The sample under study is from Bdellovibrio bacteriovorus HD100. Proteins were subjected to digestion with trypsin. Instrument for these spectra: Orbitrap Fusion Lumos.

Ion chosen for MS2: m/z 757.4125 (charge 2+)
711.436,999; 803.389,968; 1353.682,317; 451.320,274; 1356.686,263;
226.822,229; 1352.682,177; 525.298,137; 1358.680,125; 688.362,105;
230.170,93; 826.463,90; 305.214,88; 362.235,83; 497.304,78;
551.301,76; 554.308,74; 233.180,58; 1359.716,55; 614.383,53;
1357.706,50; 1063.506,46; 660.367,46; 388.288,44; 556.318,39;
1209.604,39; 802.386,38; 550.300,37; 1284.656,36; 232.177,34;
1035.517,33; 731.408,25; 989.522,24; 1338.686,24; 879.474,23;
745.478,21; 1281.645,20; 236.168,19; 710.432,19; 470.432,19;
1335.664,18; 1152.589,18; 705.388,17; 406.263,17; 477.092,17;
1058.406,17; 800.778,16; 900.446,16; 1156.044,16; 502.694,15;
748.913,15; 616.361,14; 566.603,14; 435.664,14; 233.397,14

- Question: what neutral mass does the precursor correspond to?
  In daltons, 1512.810, from (m/z − 1.00728) × 2.

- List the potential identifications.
  (+304.21)-GYYDPYK(+304.21) [99%]

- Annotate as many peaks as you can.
  305.214 whole tag | 362.235 b1 | 451.320 y1 | 497.304 a2 | 525.298 b2 | 614.383 y2 | 660.367 a3 | 688.362 b3 | 711.436 y3 | 803.389 b4 | 826.463 y4 | 900.446 b5 | 989.522 y5 | 1035.517 a6 | 1063.506 b6 | 1152.589 y6

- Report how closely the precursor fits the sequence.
  -0.3 ppm, based on a calculated m/z of 757.4128.

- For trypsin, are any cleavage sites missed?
  None.